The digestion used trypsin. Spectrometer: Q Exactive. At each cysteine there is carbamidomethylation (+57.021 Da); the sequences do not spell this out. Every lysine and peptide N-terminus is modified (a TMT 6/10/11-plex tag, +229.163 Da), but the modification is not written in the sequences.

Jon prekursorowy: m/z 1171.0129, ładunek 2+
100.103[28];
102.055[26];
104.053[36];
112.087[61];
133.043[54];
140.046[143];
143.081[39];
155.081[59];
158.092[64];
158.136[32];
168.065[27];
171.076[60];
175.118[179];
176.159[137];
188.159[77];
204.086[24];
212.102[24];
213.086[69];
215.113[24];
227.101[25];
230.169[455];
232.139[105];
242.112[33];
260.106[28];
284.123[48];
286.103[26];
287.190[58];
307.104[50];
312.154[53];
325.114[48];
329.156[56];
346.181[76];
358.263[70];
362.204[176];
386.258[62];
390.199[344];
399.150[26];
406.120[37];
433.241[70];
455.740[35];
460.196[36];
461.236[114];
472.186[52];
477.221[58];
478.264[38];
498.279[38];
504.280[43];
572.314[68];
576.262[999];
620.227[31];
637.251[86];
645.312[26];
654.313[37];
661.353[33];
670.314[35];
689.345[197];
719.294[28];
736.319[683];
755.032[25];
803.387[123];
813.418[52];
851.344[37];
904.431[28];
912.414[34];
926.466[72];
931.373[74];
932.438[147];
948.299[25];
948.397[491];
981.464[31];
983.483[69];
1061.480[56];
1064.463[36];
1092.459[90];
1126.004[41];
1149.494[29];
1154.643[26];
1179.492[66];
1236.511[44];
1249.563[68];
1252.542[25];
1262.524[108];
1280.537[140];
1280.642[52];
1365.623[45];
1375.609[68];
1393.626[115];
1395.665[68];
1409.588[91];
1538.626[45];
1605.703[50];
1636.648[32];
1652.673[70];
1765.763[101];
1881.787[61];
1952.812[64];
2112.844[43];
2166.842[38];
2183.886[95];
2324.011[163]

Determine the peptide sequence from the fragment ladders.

The precursor appears at m/z 1171.0129 with charge 2+; its neutral mass is 2340.011 Da.

The y ladder begins at 19.018 (water plus a proton) and is read from the C-terminus:
y1 175.118: +156.100 = R
y2 232.139: +57.021 = G
y3 346.181: +114.042 = N
y4 477.221: +131.040 = M
y5 637.251: +160.030 = C(+57.02)
y6 736.319: +99.068 = V
y7 851.344: +115.025 = D
y8 948.397: +97.053 = P
y9 1061.480: +113.083 = L/I
y11 1249.563: +188.083 = possibly S + T (order not shown)
y12 1409.588: +160.025 = C(+57.02)
y13 1538.626: +129.038 = E
y14 1652.673: +114.047 = N
y15 1765.763: +113.090 = L/I
MH+ - last y ion: 575.26 = possibly C(+57.02) + W, after taking off the terminal +229.16 (order not shown)

Starting from a proton (1.007), the b series reads from the N-terminus:
b1 390.199: +389.192 = C(+57.02) with the terminal +229.16
b2 461.236: +71.037 = A
b3 576.262: +115.026 = D
b4 689.345: +113.083 = L/I
b5 803.387: +114.042 = N
b6 932.438: +129.051 = E
b7 1092.459: +160.021 = C(+57.02)
b8 1179.492: +87.033 = S
b9 1280.537: +101.045 = T
b10 1393.626: +113.089 = L/I
b12 1605.703: +212.077 = possibly D + P (order not shown)

The spectrum is assigned to CADINECSTIPDVCMNGR, calculated mass 2340.017 Da. The ladders do not distinguish L from I.

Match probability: 99%
Peak labels: 102.055 imm. E, 104.053 imm. M, 112.087 imm. R-NH3, 133.043 imm. C(cam), 158.092 y1-NH3, 175.118 y1, 213.086 internal PD, 215.113 y2-NH3, 230.169 tag ion, 232.139 y2, 260.106 internal VC, 312.154 internal PDV, 329.156 y3-NH3, 346.181 y3, 362.204 a1, 390.199 b1, 406.120 internal CMN, 433.241 a2, 460.196 y4-NH3, 461.236 b2, 472.186 internal PDVC, 477.221 y4, 576.262 b3, 620.227 y5-NH3, 637.251 y5, 661.353 a4, 689.345 b4, 719.294 y6-NH3, 736.319 y6, 803.387 b5, 851.344 y7, 904.431 a6, 931.373 y8-NH3, 932.438 b6, 948.397 y8, 1061.480 y9, 1064.463 a7, 1092.459 b7, 1179.492 b8, 1249.563 y11, 1252.542 a9, 1262.524 b9-H2O, 1280.537 b9, 1365.623 a10, 1375.609 b10-H2O, 1393.626 b10, 1409.588 y12, 1538.626 y13, 1605.703 b12, 1652.673 y14, 1765.763 y15